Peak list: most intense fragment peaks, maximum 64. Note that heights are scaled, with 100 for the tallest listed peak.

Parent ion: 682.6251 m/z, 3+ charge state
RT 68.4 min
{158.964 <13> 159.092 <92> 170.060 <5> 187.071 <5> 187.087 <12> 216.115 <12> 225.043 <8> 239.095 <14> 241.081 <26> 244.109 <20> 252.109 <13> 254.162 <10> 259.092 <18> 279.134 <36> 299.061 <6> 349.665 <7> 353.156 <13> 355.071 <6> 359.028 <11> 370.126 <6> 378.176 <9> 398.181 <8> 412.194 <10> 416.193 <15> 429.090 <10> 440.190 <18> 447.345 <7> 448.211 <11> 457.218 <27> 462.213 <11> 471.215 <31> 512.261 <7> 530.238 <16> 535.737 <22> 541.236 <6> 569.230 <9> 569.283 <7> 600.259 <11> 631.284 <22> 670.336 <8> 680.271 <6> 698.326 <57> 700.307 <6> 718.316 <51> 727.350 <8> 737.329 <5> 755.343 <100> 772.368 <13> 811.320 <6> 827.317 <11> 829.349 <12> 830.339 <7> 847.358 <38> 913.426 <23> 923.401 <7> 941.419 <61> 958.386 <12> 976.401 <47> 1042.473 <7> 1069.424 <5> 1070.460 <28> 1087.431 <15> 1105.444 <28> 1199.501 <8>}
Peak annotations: y_2 +PY at 279.134, y_3 +H at 416.193, y_4 +N at 530.238, y_5 +T at 631.284, y_6 +S at 718.316, y_7 +E at 847.358, y_8 +E at 976.401, y_9 +E at 1105.444, y_14^2 at 811.320, b_2 +RP at 254.162, b_6 at 512.261, b_7 +G at 569.283, b_8 +E at 698.326, b_8^2 at 349.665, b_9 +G at 755.343, b_9^2 at 378.176, b_10 +W at 941.419, b_10^2 at 471.215, b_11 +E at 1070.460, b_11^2 at 535.737, b_12 +E at 1199.501, b_12^2 at 600.259, y_3-H2O at 398.181, y_6-H2O at 700.307, y_7-H2O at 829.349, y_7-NH3 at 830.339, y_8-H2O at 958.386, y_9-H2O at 1087.431, b_9-H2O at 737.329, b_10-H2O^2 at 462.213, a_9 at 727.350, a_10 at 913.426, a_11 at 1042.473, int. GE at 187.071, int. GW-CO at 216.115, int. EE-H2O at 241.081, int. GW at 244.109, int. NH at 252.109, int. EE at 259.092, int. TNH at 353.156, int. STNH at 440.190, W immonium at 159.092
Putative peptide: RPGGGSGEGWEEESTNHPY (almost certain)
Theoretical neutral mass: 2044.8511 Da
Precursor error: +1.2 ppm
Matched intensity: 82%
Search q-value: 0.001
Observed mass: 2044.853 Da
Cleavage: one end was not made by the enzyme

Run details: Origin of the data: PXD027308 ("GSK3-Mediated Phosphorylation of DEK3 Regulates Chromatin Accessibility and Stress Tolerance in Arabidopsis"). Derived from Arabidopsis thaliana. Conditions of this sample: material: seedling nuclei; time: 10 days old; genotype: DEK3 T313D-GFP (phospho-mimic); treatment: GFP immunoprecipitation; extract: anti-GFP pull-down of cross-linked nuclear extract. Proteins were cut into peptides with trypsin. Precursors were fragmented using HCD; instrument: Q Exactive.